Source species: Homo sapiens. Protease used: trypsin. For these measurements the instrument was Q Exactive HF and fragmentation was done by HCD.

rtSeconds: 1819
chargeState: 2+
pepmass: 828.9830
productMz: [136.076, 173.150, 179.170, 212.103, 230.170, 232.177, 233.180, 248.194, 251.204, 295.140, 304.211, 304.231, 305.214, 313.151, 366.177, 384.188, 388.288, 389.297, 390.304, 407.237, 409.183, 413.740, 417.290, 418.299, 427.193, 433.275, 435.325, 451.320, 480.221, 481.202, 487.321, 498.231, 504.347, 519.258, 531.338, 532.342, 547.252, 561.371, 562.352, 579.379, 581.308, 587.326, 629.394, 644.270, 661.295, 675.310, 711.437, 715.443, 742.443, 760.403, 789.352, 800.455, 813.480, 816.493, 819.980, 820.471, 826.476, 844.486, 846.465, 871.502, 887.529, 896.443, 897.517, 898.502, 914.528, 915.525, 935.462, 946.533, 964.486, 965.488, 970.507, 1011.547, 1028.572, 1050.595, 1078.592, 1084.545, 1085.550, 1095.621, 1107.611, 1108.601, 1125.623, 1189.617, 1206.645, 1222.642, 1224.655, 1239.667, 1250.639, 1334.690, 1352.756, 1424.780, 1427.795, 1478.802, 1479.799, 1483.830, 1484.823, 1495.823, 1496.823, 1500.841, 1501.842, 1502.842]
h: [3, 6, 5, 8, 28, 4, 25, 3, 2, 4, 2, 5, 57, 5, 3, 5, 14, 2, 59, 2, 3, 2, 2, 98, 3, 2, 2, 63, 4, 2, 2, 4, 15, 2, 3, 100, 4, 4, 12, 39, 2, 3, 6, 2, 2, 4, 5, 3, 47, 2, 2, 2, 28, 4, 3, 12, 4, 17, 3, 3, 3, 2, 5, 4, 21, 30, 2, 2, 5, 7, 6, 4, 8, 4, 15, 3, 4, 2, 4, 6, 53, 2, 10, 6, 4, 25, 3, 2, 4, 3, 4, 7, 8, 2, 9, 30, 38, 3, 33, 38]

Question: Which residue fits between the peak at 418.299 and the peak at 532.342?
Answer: Peak-to-peak difference 114.043; matches asparagine (N), residue mass 114.043.

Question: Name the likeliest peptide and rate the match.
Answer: [TMTpro]-INPNTAYQK[TMTpro], probability 99%

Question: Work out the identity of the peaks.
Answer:
m/z 532.342: b2
m/z 418.299: b1
m/z 451.320: y1
m/z 390.304: a1
m/z 305.214: whole tag
m/z 1125.623: y7
m/z 742.443: y3
m/z 579.379: y2
m/z 915.525: b6
m/z 813.480: y4
m/z 1239.667: y8
m/z 914.528: y5
m/z 844.486: b5
m/z 504.347: a2
m/z 1078.592: b7
m/z 562.352: y2-NH3
m/z 820.471: prec-NH3^2+
m/z 1206.645: b8
m/z 212.103: internal NP
m/z 1028.572: y6
m/z 1108.601: y7-NH3
m/z 629.394: b3
m/z 1222.642: y8-NH3
m/z 384.188: internal PNTA
m/z 313.151: internal PNT
m/z 897.517: b6-H2O
m/z 816.493: a5
m/z 561.371: y2-H2O
m/z 1050.595: a7
m/z 898.502: b6-NH3
m/z 547.252: internal PNTAY
m/z 1107.611: y7-H2O
m/z 1011.547: y6-NH3
m/z 295.140: internal PNT-H2O
m/z 826.476: b5-H2O
m/z 675.310: internal PNTAYQ
m/z 427.193: internal NPNT
m/z 136.076: imm(Y)
m/z 887.529: a6
m/z 819.980: prec-H2O^2+
m/z 1189.617: b8-NH3

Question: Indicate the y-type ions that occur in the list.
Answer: y1, y2, y3, y4, y5, y6, y7 and y8.

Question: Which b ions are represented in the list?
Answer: b1, b2, b3, b5, b6, b7 and b8.